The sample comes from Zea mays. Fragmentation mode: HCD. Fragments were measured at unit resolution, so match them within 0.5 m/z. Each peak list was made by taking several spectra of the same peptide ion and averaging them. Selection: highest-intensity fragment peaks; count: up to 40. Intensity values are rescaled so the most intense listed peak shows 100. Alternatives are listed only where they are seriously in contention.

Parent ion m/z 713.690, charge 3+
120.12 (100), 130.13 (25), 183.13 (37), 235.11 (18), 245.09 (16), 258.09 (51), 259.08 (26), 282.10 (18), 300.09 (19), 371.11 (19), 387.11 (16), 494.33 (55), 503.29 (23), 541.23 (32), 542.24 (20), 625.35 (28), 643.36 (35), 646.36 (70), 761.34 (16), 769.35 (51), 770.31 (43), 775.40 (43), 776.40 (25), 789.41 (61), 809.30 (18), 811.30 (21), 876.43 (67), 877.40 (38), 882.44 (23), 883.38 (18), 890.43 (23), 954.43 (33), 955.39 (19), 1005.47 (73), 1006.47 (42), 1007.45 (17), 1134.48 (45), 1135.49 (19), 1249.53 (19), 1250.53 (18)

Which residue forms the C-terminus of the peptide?
Arginine, R.

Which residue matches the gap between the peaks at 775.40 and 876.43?
The match is threonine (T): gap 101.03, residue mass 101.05.

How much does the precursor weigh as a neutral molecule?
The calculation (m/z − 1.00728) × 3 returns 2138.048 Da.

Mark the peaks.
{"imm F": 120.12, "b(2)+": 258.09, "y(3)-NH3+": 387.11, "b(9)-H2O++": 494.33, "b(9)++ or y(8)++": 503.29, "b(5)+": 541.23, "y(10)++ or b(6)-NH3+": 625.35, "y(5)+": 646.36, "a(7)+": 761.34, "y(6)+": 775.40, "y(6)+ 13C": 776.40, "b(7)+": 789.41, "y(7)+": 876.43, "y(7)+ 13C": 877.40, "b(8)+": 890.43, "y(8)+ or b(9)+": 1005.47, "y(9)+ or b(10)+": 1134.48, "y(10)+": 1249.53, "y(10)+ 13C": 1250.53}

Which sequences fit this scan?
TRPSVTFTDEETEELTKR (near certain, 99%)

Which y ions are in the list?
y5, y6, y7 and y10.

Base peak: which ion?
The peak at m/z 120.12 is imm F: the immonium ion of phenylalanine.

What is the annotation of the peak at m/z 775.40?
m/z 775.40 is identified as y(6)+, representing the last 6 residues (EELTKR), charge 1+.